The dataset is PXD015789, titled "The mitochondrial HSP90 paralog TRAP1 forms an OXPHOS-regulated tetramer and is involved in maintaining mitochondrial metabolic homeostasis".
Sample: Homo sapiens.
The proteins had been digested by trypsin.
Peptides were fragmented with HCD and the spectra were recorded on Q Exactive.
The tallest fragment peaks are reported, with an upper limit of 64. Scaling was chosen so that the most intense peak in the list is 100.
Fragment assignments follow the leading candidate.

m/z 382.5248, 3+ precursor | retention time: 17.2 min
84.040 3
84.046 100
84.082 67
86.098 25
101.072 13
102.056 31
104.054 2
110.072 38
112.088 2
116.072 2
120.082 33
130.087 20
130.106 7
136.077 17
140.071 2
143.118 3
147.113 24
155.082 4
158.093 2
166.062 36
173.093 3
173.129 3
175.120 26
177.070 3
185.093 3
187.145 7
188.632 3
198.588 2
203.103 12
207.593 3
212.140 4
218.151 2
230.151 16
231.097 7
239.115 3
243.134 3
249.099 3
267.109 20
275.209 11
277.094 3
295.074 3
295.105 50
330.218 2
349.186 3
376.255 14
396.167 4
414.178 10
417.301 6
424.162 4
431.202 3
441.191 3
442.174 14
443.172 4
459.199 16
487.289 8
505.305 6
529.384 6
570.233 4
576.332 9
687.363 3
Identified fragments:
84.046  Imm-E-H2O
84.082  Imm-K-NH3
101.072  Imm-Q
102.056  Imm-E
110.072  Imm-H
120.082  Imm-F
130.087  y1-NH3
147.113  y1
166.062  b1
188.632  y3++
203.103  int. ET-CO
212.140  int. TK-H2O
230.151  int. TK
231.097  int. ET
267.109  a2
275.209  y2
277.094  b2-H2O
295.105  b2
376.255  y3
414.178  a3
424.162  b3-H2O
442.174  b3
487.289  y4-H2O
505.305  y4
570.233  b4
576.332  y5
Sequence: (+27.99)-HEFQAETKK
Match probability: 0.90
Close rivals: -
Molecular formula: C50H76N14O17
Theoretical neutral mass: 1144.5513 Da
Matched intensity: 75%
Cleavages seen: 8 of 8
Measured neutral mass: 1144.553 Da